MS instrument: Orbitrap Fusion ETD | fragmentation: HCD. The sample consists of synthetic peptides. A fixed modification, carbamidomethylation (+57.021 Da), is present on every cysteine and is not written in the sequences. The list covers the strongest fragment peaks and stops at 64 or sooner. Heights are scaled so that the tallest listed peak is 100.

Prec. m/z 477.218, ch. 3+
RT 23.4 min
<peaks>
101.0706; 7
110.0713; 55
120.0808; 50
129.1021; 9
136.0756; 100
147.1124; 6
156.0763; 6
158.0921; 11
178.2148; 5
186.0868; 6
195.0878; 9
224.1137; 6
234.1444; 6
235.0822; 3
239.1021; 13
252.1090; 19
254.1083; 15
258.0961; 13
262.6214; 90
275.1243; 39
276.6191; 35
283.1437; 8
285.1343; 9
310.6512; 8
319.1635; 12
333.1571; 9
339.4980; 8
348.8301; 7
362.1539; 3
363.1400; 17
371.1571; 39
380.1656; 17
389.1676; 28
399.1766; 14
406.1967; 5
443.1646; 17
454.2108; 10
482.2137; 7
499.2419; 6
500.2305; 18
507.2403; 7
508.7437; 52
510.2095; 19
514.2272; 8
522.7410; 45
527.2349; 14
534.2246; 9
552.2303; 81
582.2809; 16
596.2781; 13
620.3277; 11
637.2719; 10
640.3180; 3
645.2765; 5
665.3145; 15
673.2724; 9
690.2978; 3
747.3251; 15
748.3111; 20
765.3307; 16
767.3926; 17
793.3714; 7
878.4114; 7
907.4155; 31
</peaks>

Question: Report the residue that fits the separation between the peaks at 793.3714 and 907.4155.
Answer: Spacing 114.0441 -> asparagine (N), residue mass 114.0429.

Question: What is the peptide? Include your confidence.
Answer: HHNYLQNHFYG (high, 99%)

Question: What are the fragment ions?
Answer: 101.07 [immonium Q]; 110.07 [immonium H]; 120.08 [immonium F]; 136.08 [immonium Y]; 195.09 [b3²⁺]; 224.11 [int(HN-CO)]; 239.10 [y2]; 252.11 [int(HN)]; 275.12 [b2]; 276.62 [b4²⁺]; 285.13 [int(HF)]; 333.16 [b5²⁺]; 371.16 [b3-H2O]; 380.17 [int(QNH)]; 389.17 [b3]; 399.18 [int(NHF)]; 454.21 [b7²⁺]; 514.23 [b8-NH3²⁺]; 522.74 [b8²⁺]; 527.23 [int(QNHF)]; 534.22 [b4-H2O]; 552.23 [b4]; 596.28 [b9²⁺]; 637.27 [y5]; 665.31 [b5]; 748.31 [y6-NH3]; 765.33 [y6]; 793.37 [b6]; 878.41 [y7]; 907.42 [b7]

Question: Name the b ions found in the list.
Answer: b2, b3, b4, b5, b6, b7, b8 and b9.